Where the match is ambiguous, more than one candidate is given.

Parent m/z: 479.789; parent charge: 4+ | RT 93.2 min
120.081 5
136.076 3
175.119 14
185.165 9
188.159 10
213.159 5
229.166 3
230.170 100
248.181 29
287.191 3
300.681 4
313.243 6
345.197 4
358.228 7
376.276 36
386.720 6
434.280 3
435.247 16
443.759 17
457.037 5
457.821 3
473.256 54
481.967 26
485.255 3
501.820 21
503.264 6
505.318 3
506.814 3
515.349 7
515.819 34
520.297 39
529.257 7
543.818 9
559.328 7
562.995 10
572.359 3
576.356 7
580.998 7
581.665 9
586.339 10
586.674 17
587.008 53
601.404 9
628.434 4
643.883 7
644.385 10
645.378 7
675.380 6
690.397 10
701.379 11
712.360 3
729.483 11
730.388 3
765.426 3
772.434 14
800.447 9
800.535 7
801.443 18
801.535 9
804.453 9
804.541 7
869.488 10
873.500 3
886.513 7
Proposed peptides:
1. (tmt)-GADLSK(tmt)PPC(cam)RK(tmt) 99%
PTMs: a TMT 6/10/11-plex tag on the N-terminus, a TMT 6/10/11-plex tag on K6, carbamidomethylation on C9 and a TMT 6/10/11-plex tag on K11; Chemical formula: C75[13C]12H149N20[15N]3O22S; Bond coverage: 6 of 10; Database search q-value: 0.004; Precursor neutral mass: 1915.127 Da; Order not shown by the fragments: S5-K6, P7-R10
Fragment assignments:
230.170: tag ion
473.256: b3
376.276: y1
515.819: b6++
481.967: y8+++
443.759: y5++
435.247: y5-NH3++
772.434: y4-NH3
586.339: b4
869.488: y5-NH3
886.513: y5
358.228: b2
515.349: y2-NH3
386.720: y4-NH3++
675.380: y3-NH3
287.191: b1
506.814: b6-H2O++

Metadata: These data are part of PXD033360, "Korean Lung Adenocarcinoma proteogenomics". Biological source: Homo sapiens. Sample conditions: material: lung tissue; clinical group: never-smoker lung adenocarcinoma without EGFR or ALK alteration; extract: tryptic peptides, high-pH reversed-phase fraction, global proteome; fraction: 15. Proteins were digested with trypsin. Instrument = Q Exactive; fragmentation = HCD.